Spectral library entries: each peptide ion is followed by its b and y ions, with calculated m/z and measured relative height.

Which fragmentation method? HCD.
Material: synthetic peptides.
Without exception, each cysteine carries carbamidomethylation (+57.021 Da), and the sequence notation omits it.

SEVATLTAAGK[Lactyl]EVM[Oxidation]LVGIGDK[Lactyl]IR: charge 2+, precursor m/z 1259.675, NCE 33
175.119	420	y(1)
217.082	376	b(2)
316.150	347	b(3)
387.187	190	b(4)
488.319	523	y(3)
603.346	102	y(4)
660.367	604	y(5)
830.473	999	y(7)
929.541	262	y(8)
1042.625	230	y(9)
1189.661	106	y(10)
1288.729	177	y(11)
1417.772	142	y(12)

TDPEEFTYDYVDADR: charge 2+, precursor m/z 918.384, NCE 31
175.119	999	y(1)
217.082	199	b(2)
290.146	114	y(2)
314.135	91	b(3)
361.183	876	y(3)
443.177	289	b(4)
476.210	543	y(4)
559.243	16	y(9)^2+
572.220	239	b(5)
575.278	265	y(5)
719.288	81	b(6)
738.342	803	y(6)
810.347	107	y(13)^2+
820.336	69	b(7)
853.369	572	y(7)
983.399	6	b(8)
1016.432	643	y(8)
1098.426	6	b(9)
1117.480	878	y(9)
1261.490	3	b(10)
1264.548	497	y(10)
1393.591	141	y(11)
1522.633	63	y(12)
1619.686	27	y(13)
1734.713	7	y(14)

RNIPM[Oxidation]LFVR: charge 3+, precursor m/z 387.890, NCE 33
175.119	386	y(1)
211.132	8	y(3)^2+
241.148	73	b(4)^2+
271.151	353	b(2)
274.187	128	y(2)
371.207	11	b(6)^2+
384.235	999	b(3)
389.718	19	y(6)^2+
421.256	394	y(3)
534.340	367	y(4)
628.324	71	b(5)
681.375	38	y(5)

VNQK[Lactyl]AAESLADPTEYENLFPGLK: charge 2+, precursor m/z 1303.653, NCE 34
147.113	65	y(1)
214.119	92	b(2)
260.197	42	y(2)
317.218	55	y(3)
342.177	192	b(3)
414.271	999	y(4)
542.293	181	b(4)
561.340	270	y(5)
600.299	26	b(11)^2+
613.330	164	b(5)
674.424	73	y(6)
684.367	90	b(6)
788.466	125	y(7)
813.410	55	b(7)
917.509	76	y(8)
1080.572	88	y(9)
1209.615	43	y(10)
1407.715	551	y(12)
1522.742	177	y(13)
1593.780	152	y(14)
1706.864	39	y(15)
1793.896	90	y(16)
1922.938	32	y(17)
1993.975	25	y(18)

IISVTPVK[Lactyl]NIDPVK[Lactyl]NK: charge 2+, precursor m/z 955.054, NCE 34
147.113	96	y(1)
227.175	266	b(2)
261.156	221	y(2)
314.207	254	b(3)
413.276	50	b(4)
461.272	201	y(3)
514.324	81	b(5)
657.393	999	y(5)
698.396	144	y(11)^2+
748.920	56	y(12)^2+
772.420	264	y(6)
885.504	103	y(7)
999.547	184	y(8)
1199.663	184	y(9)
1298.731	39	y(10)
1395.784	696	y(11)
1496.832	142	y(12)
1682.932	39	y(14)

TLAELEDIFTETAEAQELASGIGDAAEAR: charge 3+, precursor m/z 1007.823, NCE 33
175.119	484	y(1)
215.139	572	b(2)
246.156	320	y(2)
286.176	225	b(3)
375.199	150	y(3)
415.219	283	b(4)
446.236	114	y(4)
517.273	580	y(5)
632.300	233	y(6)
689.321	900	y(7)
772.372	184	b(7)
802.405	248	y(8)
859.427	742	y(9)
885.456	224	b(8)
946.459	999	y(10)
1017.496	874	y(11)
1130.580	519	y(12)
1259.623	183	y(13)

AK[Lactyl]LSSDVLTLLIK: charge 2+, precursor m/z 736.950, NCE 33
147.113	72	y(1)
260.197	73	y(2)
272.160	999	b(2)
373.281	94	y(3)
385.245	182	b(3)
472.277	21	b(4)
486.365	85	y(4)
494.271	9	b(9)^2+
587.413	121	y(5)
674.336	7	b(6)
700.497	89	y(6)
701.432	12	y(12)^2+
773.404	16	b(7)
799.565	68	y(7)
886.488	7	b(8)
914.592	70	y(8)
1001.624	170	y(9)
1088.656	578	y(10)
1100.620	4	b(10)
1201.740	603	y(11)

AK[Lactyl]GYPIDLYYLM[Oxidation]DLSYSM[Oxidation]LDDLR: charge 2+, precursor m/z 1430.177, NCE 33
175.119	313	y(1)
272.160	607	b(2)
288.203	999	y(2)
329.182	903	b(3)
403.230	241	y(3)
492.245	141	b(4)
518.257	86	y(4)
631.341	121	y(5)
702.382	58	b(6)
865.408	113	y(7)
1028.472	89	y(8)
1093.556	48	b(9)
1115.504	164	y(9)
1228.588	83	y(10)
1343.615	66	y(11)

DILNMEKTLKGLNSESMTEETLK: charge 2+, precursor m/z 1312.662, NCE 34
147.113	635	y(1)
229.118	210	b(2)
260.197	472	y(2)
361.245	886	y(3)
490.287	999	y(4)
619.330	765	y(5)
720.377	519	y(6)

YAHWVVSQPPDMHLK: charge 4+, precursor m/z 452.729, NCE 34
147.113	593	y(1)
235.108	98	b(2)
260.197	262	y(2)
370.692	239	y(6)^2+
372.167	889	b(3)
397.256	142	y(3)
419.218	730	y(7)^2+
528.296	403	y(4)
558.246	415	b(4)
643.323	258	y(5)
657.314	668	b(5)
740.376	999	y(6)
756.383	204	b(6)
837.429	801	y(7)

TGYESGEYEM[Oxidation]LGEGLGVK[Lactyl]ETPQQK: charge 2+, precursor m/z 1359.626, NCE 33
275.171	154	y(2)
500.283	999	y(4)
601.330	287	y(5)
724.278	144	b(7)
730.373	174	y(6)
930.489	394	y(7)
1016.384	95	b(9)
1086.579	280	y(9)
1256.684	319	y(11)
1442.749	180	y(13)

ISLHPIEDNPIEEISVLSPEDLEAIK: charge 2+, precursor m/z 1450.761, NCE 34
147.113	271	y(1)
331.234	216	y(3)
451.266	999	b(4)
460.277	252	y(4)
548.319	148	b(5)
573.361	269	y(5)
744.372	204	b(13)^2+
905.473	295	b(8)
914.483	843	y(8)
1001.515	604	y(9)
1019.516	488	b(9)
1114.599	427	y(10)
1229.652	167	b(11)
1300.699	360	y(12)
1358.695	204	b(12)
1487.738	279	b(13)
1600.822	290	b(14)
1671.869	139	y(15)
1882.005	155	y(17)

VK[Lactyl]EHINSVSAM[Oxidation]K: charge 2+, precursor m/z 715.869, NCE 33
147.113	404	y(1)
294.148	677	y(2)
300.192	999	b(2)
365.185	298	y(3)
429.234	557	b(3)
440.730	132	b(7)^2+
452.217	597	y(4)
490.264	101	b(8)^2+
501.755	287	y(9)^2+
533.780	220	b(9)^2+
566.293	796	b(4)
638.318	152	y(6)
666.335	449	y(11)^2+
679.377	600	b(5)
752.361	524	y(7)
793.420	297	b(6)
865.445	391	y(8)
880.452	195	b(7)
979.521	317	b(8)
1002.504	340	y(9)
1066.553	330	b(9)
1131.546	546	y(10)
1137.590	346	b(10)
1284.625	119	b(11)

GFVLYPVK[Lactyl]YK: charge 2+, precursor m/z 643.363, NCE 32
147.113	269	y(1)
205.097	825	b(2)
304.166	725	b(3)
310.176	112	y(2)
353.710	108	y(5)^2+
417.250	152	b(4)
435.242	70	y(6)^2+
491.784	26	y(7)^2+
510.292	298	y(3)
570.310	23	b(9)^2+
580.313	6	b(5)
609.361	46	y(4)
706.413	999	y(5)
869.477	552	y(6)
982.561	400	y(7)
1139.614	29	b(9)